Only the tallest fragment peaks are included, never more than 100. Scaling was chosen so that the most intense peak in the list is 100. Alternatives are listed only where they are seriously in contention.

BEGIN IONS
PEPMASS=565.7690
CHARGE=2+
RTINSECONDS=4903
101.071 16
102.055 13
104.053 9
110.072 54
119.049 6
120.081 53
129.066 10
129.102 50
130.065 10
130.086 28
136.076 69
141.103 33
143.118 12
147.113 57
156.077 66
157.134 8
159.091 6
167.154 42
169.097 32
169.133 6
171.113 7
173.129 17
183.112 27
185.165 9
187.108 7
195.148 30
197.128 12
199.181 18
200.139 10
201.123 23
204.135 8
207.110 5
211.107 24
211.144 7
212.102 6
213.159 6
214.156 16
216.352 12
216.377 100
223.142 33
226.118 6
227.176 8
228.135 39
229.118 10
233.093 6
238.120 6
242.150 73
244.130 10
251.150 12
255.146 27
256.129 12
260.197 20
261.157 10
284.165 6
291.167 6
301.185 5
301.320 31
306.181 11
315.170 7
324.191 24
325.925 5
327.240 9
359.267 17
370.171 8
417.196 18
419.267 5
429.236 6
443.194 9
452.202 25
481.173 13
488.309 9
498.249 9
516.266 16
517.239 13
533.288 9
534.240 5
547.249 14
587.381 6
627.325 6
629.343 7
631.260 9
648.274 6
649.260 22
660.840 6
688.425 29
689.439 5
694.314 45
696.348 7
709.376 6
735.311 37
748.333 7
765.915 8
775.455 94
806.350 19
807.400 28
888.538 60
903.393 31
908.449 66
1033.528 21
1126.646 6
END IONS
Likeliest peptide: INPASMFDVH, firm
Modified residues: none
Formula: C50H75N13O15S
Mass error: +0.7 ppm
Bond coverage: 8 of 9
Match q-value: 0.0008
Protein match: Glycogen phosphorylase, brain form (Pygb, Q8CI94)
Position in protein: 558-567
Species: Mus musculus
Measured neutral mass: 1129.523 Da
Termini: one end was not made by the enzyme
Order not shown by the fragments: I1-N2
Peak annotations: {"104.053": "M immonium", "110.072": "H immonium", "120.081": "F immonium", "156.077": "y1+", "200.139": "a2+", "211.107": "b2-NH3+", "228.135": "b2+", "238.120": "internal PAS-H2O", "255.146": "y2+", "256.129": "internal PAS", "370.171": "y3+", "443.194": "y8-H2O++", "452.202": "y8++", "481.173": "internal SMFD", "517.239": "y4+", "534.240": "internal PASMF", "648.274": "y5+", "649.260": "internal PASMFD", "735.311": "y6+", "806.350": "y7+", "903.393": "y8+"}

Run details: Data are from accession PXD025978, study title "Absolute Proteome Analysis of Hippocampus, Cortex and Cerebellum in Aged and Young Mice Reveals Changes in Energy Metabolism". Sample: Mus musculus. The sample: strain: C57BL/10J; extract: SDS lysate, MED FASP LysC and trypsin digest. Digested with trypsin. Fragmentation was carried out by HCD, with Q Exactive HF as the instrument.